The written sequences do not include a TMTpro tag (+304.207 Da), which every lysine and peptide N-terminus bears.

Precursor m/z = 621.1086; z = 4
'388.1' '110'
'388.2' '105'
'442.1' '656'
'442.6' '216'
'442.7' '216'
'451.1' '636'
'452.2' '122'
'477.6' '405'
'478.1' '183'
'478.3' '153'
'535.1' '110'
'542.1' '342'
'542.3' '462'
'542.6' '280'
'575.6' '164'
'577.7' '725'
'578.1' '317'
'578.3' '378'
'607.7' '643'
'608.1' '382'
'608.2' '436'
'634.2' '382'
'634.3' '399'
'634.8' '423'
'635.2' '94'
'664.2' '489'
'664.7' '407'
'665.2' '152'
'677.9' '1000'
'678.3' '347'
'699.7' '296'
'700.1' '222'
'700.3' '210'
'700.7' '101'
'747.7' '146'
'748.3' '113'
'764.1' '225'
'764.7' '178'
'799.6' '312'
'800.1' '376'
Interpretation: DDPS(-18.01)QSANLLAEAKK (prob. 0.35); else DDPSQS(-18.01)ANLLAEAKK (prob. 0.35); else D(-18.01)DPSQSANLLAEAKK (prob. 0.10); else DD(-18.01)PSQSANLLAEAKK (prob. 0.10); else anything else (prob. 0.10)
From protein: Immunoglobulin G-binding protein A (spa, P38507)
Taxon: Staphylococcus aureus
Observed mass: 2480.405 Da
Annotation for the leading candidate: {"y(2)++": 442.6, "y(1)": 451.1, "y(1) isotope": 452.2, "y(4)++ or b(8)-H2O++": 542.6, "b(9)++": 607.7, "b(10)++": 664.2, "b(11)++": 700.1, "y(8)++": 748.3, "b(12)++": 764.7, "b(13)++": 800.1}

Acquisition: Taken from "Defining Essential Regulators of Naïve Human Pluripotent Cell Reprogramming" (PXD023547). Sample species: Homo sapiens. Dual cross-linking (DSG, formaldehyde), feeder depletion, nuclear chromatin sonication, anti-PCGF3+5 immunoprecipitation, on-bead trypsin digestion, TMT 16-plex labelling (qPLEX-RIME), Orbitrap Fusion Lumos LC-MS/MS; processed in Proteome Discoverer. Experimental condition: material: pluripotent stem cell chromatin; extract: anti-PCGF3+5 chromatin immunoprecipitation (RIME). The sample was digested using trypsin. Instrument: Orbitrap Fusion Lumos; fragmentation: CID. Low-resolution MS/MS; allow 0.5 m/z on fragment masses.